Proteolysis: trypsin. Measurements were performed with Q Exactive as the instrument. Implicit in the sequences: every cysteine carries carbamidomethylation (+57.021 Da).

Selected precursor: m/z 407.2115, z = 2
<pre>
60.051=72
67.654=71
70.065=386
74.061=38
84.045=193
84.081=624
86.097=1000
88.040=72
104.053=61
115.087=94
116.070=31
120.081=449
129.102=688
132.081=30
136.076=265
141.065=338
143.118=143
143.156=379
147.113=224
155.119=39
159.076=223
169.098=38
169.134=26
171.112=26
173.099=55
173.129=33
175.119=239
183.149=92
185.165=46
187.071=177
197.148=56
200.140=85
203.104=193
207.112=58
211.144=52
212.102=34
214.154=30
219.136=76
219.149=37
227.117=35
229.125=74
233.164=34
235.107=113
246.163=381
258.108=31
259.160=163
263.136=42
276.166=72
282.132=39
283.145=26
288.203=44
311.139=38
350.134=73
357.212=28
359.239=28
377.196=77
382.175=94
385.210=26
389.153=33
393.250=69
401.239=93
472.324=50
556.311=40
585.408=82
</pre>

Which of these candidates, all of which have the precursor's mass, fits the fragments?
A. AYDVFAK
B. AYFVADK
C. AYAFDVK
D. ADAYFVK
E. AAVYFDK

D.

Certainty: 85%
Peak labels: 147.113 -> y1 | 393.250 -> y3 | 556.311 -> y4 | 187.071 -> b2 | 258.108 -> b3 | 129.102 -> y1-H2O | 159.076 -> a2 | 84.081 -> immonium K-NH3 | 88.040 -> immonium D | 120.081 -> immonium F | 136.076 -> immonium Y